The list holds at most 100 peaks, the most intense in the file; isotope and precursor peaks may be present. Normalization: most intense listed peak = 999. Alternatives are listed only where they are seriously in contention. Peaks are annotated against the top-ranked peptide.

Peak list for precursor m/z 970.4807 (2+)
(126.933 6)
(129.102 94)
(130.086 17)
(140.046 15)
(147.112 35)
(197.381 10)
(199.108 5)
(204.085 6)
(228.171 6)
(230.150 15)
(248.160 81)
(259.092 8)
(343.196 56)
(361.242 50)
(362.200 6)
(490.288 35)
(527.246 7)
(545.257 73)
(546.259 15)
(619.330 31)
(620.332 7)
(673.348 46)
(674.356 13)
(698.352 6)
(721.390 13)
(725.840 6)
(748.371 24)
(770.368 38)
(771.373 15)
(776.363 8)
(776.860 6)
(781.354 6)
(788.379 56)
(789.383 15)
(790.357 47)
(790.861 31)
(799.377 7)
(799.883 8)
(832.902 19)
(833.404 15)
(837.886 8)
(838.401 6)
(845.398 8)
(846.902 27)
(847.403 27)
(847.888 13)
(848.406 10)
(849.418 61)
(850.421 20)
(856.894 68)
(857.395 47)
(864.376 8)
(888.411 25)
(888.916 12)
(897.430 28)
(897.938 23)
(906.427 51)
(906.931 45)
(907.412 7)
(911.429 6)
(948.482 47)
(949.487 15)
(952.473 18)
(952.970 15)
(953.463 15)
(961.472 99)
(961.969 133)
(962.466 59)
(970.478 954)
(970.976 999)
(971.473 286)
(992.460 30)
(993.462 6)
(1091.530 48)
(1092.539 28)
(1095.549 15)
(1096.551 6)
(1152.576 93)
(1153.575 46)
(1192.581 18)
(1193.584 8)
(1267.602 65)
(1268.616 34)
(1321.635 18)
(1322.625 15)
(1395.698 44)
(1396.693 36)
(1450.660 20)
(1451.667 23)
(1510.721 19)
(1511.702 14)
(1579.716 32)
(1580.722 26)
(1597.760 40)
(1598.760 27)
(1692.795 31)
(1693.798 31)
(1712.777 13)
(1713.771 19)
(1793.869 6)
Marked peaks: 129.102 (y1-H2O+); 130.086 (y1-NH3+); 147.112 (y1+); 228.171 (b2+); 230.150 (y2-H2O+); 248.160 (y2+); 259.092 (internal EE); 343.196 (b3+); 361.242 (y3+); 490.288 (y4+); 527.246 (b5-H2O+); 545.257 (b5+); 546.259 (b5+ iso1); 619.330 (y5+); 620.332 (y5+ iso1); 673.348 (b6+); 674.356 (b6+ iso1); 698.352 (y12++); 725.840 (b13++); 748.371 (y6+); 770.368 (b7-H2O+); 771.373 (b7-H2O+ iso1); 781.354 (b14-H2O++); 788.379 (b7+); 789.383 (b7+ iso1); 790.357 (b14++); 790.861 (b14++ iso1); 799.377 (y14++); 799.883 (y14++ iso1); 837.886 (b15-H2O++); 845.398 (b8+); 846.902 (b15++); 847.403 (b15++ iso1); 847.888 (y15-H2O++); 849.418 (y7+); 850.421 (y7+ iso1); 856.894 (y15++); 857.395 (y15++ iso1); 888.411 (b16-H2O++); 888.916 (b16-H2O++ iso1); 897.430 (b16++); 897.938 (b16++ iso1); 906.427 (y16++); 906.931 (y16++ iso1); 948.482 (y8+); 949.487 (y8+ iso1); 961.472 (precursor-H2O++); 961.969 (precursor-NH3++); 962.466 (precursor-NH3++ iso1); 970.478 (precursor++); 970.976 (precursor++ iso1); 971.473 (precursor++ iso2); 992.460 (b9+); 993.462 (b9+ iso1); 1091.530 (b10+); 1092.539 (b10+ iso1); 1095.549 (y9+); 1096.551 (y9+ iso1); 1152.576 (y10+); 1153.575 (y10+ iso1); 1192.581 (b11+); 1193.584 (b11+ iso1); 1267.602 (y11+); 1268.616 (y11+ iso1); 1321.635 (b12+); 1395.698 (y12+); 1396.693 (y12+ iso1); 1450.660 (b13+); 1451.667 (b13+ iso1); 1510.721 (y13+); 1579.716 (b14+); 1580.722 (b14+ iso1); 1597.760 (y14+); 1598.760 (y14+ iso1); 1692.795 (b15+); 1693.798 (b15+ iso1); 1712.777 (y15+); 1713.771 (y15+ iso1)
ID: KVDSDKDGFVTEEELTK (confident)
Modified residues: none
Theoretical neutral mass: 1938.9422 Da
Error: +2.4 ppm
Precursor neutral mass: 1938.947 Da
Residues whose order the peaks leave open: none

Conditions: The protease here was trypsin. Fragmentation technique: HCD.